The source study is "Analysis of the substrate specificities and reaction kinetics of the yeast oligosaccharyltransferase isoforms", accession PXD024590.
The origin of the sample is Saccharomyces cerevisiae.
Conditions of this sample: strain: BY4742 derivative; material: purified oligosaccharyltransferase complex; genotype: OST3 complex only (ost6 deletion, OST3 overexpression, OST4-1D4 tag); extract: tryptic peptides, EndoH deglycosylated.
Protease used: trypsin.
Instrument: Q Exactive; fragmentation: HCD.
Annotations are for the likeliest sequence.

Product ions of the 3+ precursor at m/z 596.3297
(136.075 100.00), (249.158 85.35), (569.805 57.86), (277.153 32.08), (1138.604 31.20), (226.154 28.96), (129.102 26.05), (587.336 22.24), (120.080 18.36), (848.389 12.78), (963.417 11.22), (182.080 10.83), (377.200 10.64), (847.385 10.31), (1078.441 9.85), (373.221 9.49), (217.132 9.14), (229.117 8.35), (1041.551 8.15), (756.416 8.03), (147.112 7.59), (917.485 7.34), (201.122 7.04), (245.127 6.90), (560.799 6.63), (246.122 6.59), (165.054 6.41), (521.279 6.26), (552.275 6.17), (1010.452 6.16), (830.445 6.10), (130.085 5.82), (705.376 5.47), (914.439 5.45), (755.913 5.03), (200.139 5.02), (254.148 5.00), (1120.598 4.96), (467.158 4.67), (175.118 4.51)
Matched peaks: 147.112 y1 +K, 377.200 y3 +TE, 587.336 y5 +PL, 1041.551 y10, 1138.604 y11 +P, 569.805 y11^2, 755.913 y14^2 +FPK, 277.153 b2 +YL, 756.416 b14^2, 129.102 y1-H2O, 130.085 y1-NH3, 1120.598 y11-H2O, 560.799 y11-H2O^2, 249.158 a2, 217.132 internal FP-CO, 226.154 internal PK, 245.127 internal FP, 373.221 internal FPK, 552.275 internal PPAGTQ, 120.080 Imm-F, 136.075 Imm-Y
Sequence: YLFPKPPAGTQPLTEK (99%)
Modifications: none | Molecular formula: C85H131N19O23 | Precursor error: +0.4 ppm | Matched intensity: 78% | Bond coverage: 7 of 15 | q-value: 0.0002 | Precursor neutral mass: 1785.967 Da